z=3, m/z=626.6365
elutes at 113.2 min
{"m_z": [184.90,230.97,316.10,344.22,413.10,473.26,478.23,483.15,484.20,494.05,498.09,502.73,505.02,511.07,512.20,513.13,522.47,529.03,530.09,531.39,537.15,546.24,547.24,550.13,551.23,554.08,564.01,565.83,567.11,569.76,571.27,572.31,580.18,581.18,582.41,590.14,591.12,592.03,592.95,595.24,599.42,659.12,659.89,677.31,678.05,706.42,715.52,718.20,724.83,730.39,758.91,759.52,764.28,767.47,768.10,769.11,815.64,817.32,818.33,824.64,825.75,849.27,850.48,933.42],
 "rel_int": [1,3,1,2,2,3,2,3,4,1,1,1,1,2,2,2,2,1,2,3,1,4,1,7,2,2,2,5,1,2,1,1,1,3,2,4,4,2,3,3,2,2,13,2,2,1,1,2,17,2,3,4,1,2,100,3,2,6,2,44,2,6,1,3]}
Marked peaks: 546.24 y4; 817.32 y7; 473.26 y8++; 595.24 y10++; 659.89 y11++; 724.83 y12++; 768.10 y13++; 824.64 y14++; 230.97 b2; 344.22 b3; 933.42 b8; 531.39 b9++; 547.24 y4 13C; 818.33 y7 13C
Peptide: DDISEEMLKSALNHLY (confidence 99%)
Mods: none; Molecular formula: C81H128N20O29S; Calculated mass: 1876.8877 Da; Mass error: -0.0 ppm; Bonds covered: 8 of 15; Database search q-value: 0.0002; Protein's organism: Schizosaccharomyces pombe; Measured neutral mass: 1876.888 Da; Residues whose order the peaks leave open: M7-L8, S10-L12, N13-Y16

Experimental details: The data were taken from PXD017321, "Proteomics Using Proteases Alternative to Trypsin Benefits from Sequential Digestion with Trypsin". Sample species: Schizosaccharomyces pombe OY26. Sample conditions: strain: oy26; material: whole cell lysate; extract: in-gel digest with AspN. enzyme=Asp-N. Note that the data were acquired on LTQ Orbitrap Elite with CID fragmentation. Fragments were measured at unit resolution, so match them within 0.5 m/z.